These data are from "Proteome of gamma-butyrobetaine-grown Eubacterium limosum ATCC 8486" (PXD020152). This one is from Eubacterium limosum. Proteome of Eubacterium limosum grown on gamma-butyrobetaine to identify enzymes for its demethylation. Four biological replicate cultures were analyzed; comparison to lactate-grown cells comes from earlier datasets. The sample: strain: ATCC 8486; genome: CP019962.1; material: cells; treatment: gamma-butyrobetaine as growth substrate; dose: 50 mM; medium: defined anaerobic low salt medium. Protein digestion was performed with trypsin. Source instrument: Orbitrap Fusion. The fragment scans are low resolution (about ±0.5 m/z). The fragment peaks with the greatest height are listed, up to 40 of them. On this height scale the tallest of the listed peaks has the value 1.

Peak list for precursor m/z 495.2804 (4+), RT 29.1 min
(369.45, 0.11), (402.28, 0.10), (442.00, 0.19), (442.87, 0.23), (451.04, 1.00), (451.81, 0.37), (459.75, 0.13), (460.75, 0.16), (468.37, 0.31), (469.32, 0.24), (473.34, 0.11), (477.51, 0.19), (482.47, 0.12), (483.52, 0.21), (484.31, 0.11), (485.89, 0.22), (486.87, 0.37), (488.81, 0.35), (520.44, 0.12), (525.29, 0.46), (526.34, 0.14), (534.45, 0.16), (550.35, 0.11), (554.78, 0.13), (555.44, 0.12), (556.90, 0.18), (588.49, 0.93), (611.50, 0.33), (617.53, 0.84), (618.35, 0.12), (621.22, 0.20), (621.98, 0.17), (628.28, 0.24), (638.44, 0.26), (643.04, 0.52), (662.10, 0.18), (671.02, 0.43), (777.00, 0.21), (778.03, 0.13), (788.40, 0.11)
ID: KSPISDNKIEEVIGHAIK
Estimated confidence: 0.99
PTMs: none; Explained intensity: 49%; Bond coverage: 10 of 17
Explained peaks: 468.37 y4; 525.29 y5 +G; 638.44 y6 +I; 369.45 y7^2 +V; 554.78 y10^2 +IEE; 451.04 y12^3 +NK; 777.00 y14^2 +SD; 588.49 y16^3 +PI; 617.53 y17^3 +S; 628.28 b6; 556.90 b10^2; 671.02 b12^2 +EV; 526.34 y5 isotope